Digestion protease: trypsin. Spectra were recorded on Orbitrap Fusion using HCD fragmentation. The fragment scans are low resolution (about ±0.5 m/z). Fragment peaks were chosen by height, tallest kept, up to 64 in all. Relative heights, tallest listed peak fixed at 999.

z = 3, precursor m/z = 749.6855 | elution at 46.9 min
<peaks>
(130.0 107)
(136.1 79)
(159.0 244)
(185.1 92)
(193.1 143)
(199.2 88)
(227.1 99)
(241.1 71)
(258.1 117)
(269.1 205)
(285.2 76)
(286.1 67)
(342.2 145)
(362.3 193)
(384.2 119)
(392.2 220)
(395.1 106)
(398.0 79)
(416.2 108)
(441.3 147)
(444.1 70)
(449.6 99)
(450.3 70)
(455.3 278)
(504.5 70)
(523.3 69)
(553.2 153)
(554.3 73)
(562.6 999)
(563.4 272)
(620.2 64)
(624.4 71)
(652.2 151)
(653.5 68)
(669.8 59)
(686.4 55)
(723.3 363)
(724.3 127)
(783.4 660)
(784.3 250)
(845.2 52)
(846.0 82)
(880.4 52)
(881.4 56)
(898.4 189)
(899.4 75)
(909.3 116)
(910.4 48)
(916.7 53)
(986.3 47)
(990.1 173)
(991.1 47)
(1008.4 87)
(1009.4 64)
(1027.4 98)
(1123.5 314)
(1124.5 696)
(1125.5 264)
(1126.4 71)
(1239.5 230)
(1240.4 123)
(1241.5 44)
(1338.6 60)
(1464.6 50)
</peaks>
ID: HMFHVAWVDPEDPYK(+27.99)GYK
Match confidence: medium, 65%
Measured neutral mass: 2246.035 Da
Ions assigned:
ion	m/z
y1-17	130.0
immonium Y	136.1
immonium W	159.0
a2	241.1
b2	269.1
b6^2	362.3
y6^2	392.2
b3-18	398.0
b3	416.2
b7^2	455.3
y4	523.3
b4	553.2
b4 iso1	554.3
y9^2 or b9^2	562.6
y10^2	620.2
a5	624.4
b5	652.2
y11^2	669.8
y5	686.4
b6	723.3
b6 iso1	724.3
y6	783.4
y6 iso1	784.3
y7-18	880.4
y7	898.4
y7 iso1	899.4
b7	909.3
b7 iso1	910.4
y16^2	990.1
b8	1008.4
y8	1027.4
b9	1123.5
y9	1124.5
y9 iso1	1125.5
y10	1239.5
y10 iso1	1240.4
y11	1338.6
b12	1464.6